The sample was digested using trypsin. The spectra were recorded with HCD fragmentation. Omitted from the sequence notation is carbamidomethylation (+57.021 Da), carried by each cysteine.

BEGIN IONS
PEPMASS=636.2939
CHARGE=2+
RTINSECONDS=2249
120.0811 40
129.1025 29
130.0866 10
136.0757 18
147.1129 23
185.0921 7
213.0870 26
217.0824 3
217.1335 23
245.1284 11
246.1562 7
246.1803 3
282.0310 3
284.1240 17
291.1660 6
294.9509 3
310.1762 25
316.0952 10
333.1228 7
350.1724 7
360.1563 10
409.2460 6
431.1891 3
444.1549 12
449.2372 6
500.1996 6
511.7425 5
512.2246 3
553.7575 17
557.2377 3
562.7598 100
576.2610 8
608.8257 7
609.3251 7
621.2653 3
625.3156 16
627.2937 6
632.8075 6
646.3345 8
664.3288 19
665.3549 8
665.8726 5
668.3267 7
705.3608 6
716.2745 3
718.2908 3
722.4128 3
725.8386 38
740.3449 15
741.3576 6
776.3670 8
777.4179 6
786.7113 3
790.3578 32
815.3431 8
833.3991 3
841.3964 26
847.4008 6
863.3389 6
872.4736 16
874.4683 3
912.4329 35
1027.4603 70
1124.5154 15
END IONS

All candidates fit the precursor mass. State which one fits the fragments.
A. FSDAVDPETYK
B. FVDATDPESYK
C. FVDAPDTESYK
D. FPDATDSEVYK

It is D, FPDATDSEVYK. Matched fragment ions of the b and y series: 4 for A, 4 for B, 5 for C and 14 for D.

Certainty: 0.99
Interpreted peaks:
immonium F 120.0811
y1-H2O 129.1025
y1-NH3 130.0866
immonium Y 136.0757
y1 147.1129
int. PD-CO 185.0921
int. PD 213.0870
int. TD 217.0824
a2 217.1335
b2 245.1284
int. PDA 284.1240
y2 310.1762
b3 360.1563
y3 409.2460
b4 431.1891
int. PDATD 500.1996
y10-H2O^2 553.7575
y10^2 562.7598
y5 625.3156
prec-H2O^2 627.2937
y6 740.3449
y7 841.3964
b8 863.3389
y8 912.4329
y9 1027.4603
y10 1124.5154